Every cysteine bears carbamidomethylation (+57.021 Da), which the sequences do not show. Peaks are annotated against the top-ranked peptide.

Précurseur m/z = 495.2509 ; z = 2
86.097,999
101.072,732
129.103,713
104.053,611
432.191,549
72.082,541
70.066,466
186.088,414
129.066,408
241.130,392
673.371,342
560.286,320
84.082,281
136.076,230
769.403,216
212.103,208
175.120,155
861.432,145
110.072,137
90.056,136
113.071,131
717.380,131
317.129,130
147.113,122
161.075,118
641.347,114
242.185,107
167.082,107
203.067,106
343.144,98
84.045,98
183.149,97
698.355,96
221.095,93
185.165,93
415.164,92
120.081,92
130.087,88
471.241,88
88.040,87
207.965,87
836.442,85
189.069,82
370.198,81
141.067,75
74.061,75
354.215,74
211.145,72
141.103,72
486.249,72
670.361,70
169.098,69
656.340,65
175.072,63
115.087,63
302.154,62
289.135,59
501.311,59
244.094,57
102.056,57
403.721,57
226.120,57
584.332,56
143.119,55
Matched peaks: y1 90.056 | y2 221.095 | y4 432.191 | y5 560.286 | y6 673.371 | y8 861.432 | b2 129.066 | b3 186.088 | b4 317.129 | b8 769.403 | y4-NH3 415.164 | y6-NH3 656.340 | a2 101.072 | a4 289.135 | precursor-H2O++ 486.249 | GM-CO internal 161.075 | GM internal 189.069 | PN internal 212.103 | IK internal 242.185 | GMI internal 302.154 | PNM internal 343.144 | KPNM internal 471.241 | imm P 70.066 | imm K-NH3 84.082 | imm L/I 86.097 | imm M 104.053
Sequences that fit:
- GAGMIKPNMA (0.99)
Chemical formula: C41H72N12O12S2
Calculated monoisotopic mass: 988.4834 Da
Matched intensity: 59%
Precursor neutral mass: 988.487 Da
Cleavage: one end was not made by the enzyme
Order not fixed by the main ion series: G1-A2, P7-N8

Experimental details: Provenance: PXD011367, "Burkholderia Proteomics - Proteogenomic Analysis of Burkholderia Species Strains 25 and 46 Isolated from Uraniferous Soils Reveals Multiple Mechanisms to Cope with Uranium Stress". The sample material stems from Burkholderia sp. H5.7(2011). Sample conditions: strain: SRS-46; genome: SAMN08567954; material: cells; treatment: uranyl nitrate; dose: 1000 µM uranium; time: 1 day; medium: 4 M medium with 0.04% yeast extract. Proteins were subjected to digestion with trypsin. Recorded on Q Exactive.